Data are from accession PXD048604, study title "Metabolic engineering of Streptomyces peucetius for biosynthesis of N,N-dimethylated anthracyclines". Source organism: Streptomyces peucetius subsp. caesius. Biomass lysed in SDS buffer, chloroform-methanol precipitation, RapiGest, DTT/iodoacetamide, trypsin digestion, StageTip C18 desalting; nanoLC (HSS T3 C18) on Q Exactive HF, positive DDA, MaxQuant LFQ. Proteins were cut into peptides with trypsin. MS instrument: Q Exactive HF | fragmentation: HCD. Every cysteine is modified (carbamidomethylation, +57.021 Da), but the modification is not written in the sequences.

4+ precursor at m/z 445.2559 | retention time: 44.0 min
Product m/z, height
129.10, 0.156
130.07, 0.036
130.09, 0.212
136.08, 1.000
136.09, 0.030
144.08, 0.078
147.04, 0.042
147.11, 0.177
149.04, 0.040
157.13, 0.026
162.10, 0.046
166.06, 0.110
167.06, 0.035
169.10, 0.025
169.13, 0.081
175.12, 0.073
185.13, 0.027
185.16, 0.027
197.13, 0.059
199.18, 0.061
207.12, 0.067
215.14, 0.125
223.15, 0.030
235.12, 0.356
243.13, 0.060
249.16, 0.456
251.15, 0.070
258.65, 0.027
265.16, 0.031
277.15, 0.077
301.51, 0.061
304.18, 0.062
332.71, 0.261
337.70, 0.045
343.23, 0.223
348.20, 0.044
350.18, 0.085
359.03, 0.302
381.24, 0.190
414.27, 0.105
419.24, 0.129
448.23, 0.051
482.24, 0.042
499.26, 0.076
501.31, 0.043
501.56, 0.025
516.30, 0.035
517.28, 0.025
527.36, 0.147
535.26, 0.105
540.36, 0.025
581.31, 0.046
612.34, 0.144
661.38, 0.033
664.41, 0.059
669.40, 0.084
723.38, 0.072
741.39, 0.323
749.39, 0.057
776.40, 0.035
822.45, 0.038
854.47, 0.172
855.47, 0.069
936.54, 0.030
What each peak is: 147.11: y1 +K, 343.23: y3 +PV, 414.27: y4 +A, 527.36: y5 +L, 664.41: y6 +H, 332.71: y6++, 381.24: y7++ +P, 277.15: b2 +YL, 129.10: y1-H2O, 130.09: y1-NH3, 249.16: a2, 157.13: int LA-CO, 169.10: int AP, 169.13: int PV-CO, 185.13: int LA, 197.13: int PV, 207.12: int PH-CO, 215.14: int LE-CO, 223.15: int HL-CO, 235.12: int PH, 243.13: int LE, 251.15: int HL, 348.20: int PHL, 419.24: int PHLA, 499.26: int LNRD, 136.08: immonium Y
Best match: YLELLNRDPHLAPVK, 0.99
Backbone bonds with an ion: 7 of 14
Species: Streptomyces peucetius
Measured neutral mass: 1776.994 Da
Residues the ladder does not order: Y1-L2, E3-D8, P13-V14